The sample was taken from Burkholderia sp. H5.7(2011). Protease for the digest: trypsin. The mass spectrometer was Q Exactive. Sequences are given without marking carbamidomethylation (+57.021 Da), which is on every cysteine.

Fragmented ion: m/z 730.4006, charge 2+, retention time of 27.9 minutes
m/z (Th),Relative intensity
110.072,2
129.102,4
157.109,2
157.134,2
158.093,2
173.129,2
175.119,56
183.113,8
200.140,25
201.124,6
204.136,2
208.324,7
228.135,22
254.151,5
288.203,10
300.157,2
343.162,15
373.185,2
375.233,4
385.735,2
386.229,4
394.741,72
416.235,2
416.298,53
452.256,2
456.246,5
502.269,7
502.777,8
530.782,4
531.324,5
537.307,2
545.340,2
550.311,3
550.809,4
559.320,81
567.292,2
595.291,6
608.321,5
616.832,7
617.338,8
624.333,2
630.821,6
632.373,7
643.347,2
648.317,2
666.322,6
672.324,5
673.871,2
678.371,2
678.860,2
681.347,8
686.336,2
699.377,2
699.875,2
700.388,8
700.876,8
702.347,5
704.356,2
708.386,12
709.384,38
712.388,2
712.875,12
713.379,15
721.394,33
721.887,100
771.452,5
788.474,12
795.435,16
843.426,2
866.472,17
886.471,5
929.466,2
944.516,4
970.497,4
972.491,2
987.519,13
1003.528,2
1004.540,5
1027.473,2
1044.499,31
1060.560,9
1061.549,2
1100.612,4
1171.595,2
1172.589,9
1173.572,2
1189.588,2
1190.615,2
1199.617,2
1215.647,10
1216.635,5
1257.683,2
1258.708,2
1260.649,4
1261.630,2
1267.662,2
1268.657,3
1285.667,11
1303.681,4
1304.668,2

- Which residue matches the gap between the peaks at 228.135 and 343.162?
  Delta = 115.027; match: aspartate (D) (residue mass 115.027).

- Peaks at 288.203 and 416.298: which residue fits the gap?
  Observed 128.095, residue mass 128.095, matched to lysine (K).

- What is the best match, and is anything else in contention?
  NLDITDTRDKLR (0.99)

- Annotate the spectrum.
  175.119: y1, 288.203: y2, 416.298: y3, 531.324: y4, 788.474: y6, 394.741: y6++, 452.256: y7++, 1004.540: y8, 502.777: y8++, 559.320: y9++, 616.832: y10++, 228.135: b2, 343.162: b3, 456.246: b4, 672.324: b6, 929.466: b8, 1044.499: b9, 1172.589: b10, 1285.667: b11, 643.347: b11++, 157.109: y1-H2O, 158.093: y1-NH3, 771.452: y6-NH3, 385.735: y6-H2O++, 386.229: y6-NH3++, 886.471: y7-NH3, 987.519: y8-NH3, 1100.612: y9-NH3, 550.311: y9-H2O++, 550.809: y9-NH3++, 1215.647: y10-NH3, 608.321: y10-NH3++, 1027.473: b9-NH3, 1267.662: b11-H2O, 1268.657: b11-NH3, 200.140: a2, 1257.683: a11, 721.394: prec-H2O++, 721.887: prec-NH3++, 373.185: int DTR, 617.338: y10++ 13C

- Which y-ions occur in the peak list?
  y1, y2, y3, y4, y6, y7, y8, y9 and y10.

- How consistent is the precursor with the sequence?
  The calculated m/z is 730.3968, so the error is +5.2 ppm.

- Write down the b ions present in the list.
  b2, b3, b4, b6, b8, b9, b10 and b11.